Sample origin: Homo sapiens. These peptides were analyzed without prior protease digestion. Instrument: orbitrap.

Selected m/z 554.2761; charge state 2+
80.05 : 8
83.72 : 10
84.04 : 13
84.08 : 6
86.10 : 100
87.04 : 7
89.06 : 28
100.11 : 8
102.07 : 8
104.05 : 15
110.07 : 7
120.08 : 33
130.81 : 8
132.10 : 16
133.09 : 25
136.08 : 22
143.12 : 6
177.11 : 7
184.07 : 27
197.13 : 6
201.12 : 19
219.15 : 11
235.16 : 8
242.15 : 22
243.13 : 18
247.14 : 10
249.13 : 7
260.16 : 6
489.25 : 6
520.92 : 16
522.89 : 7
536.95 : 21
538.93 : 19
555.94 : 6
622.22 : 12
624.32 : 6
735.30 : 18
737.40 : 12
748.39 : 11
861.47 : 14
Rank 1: MM(+15.99)LDDLLQL (prob. 60%); or M(+15.99)MLDDLLQL (prob. 40%)
Same sequence; the site is what is uncertain.
Source protein: T-complex protein 1 subunit eta (CCT7, Q99832)
Organism: Homo sapiens
Observed mass: 1106.538 Da
Fragment assignments (top candidate): Imm-Q-NH3 at 84.04; Imm-L/I at 86.10; Imm-M at 104.05; y1 at 132.10; y2-H2O at 242.15; y2-NH3 at 243.13; y2 at 260.16; b5 at 622.22; b6 at 735.30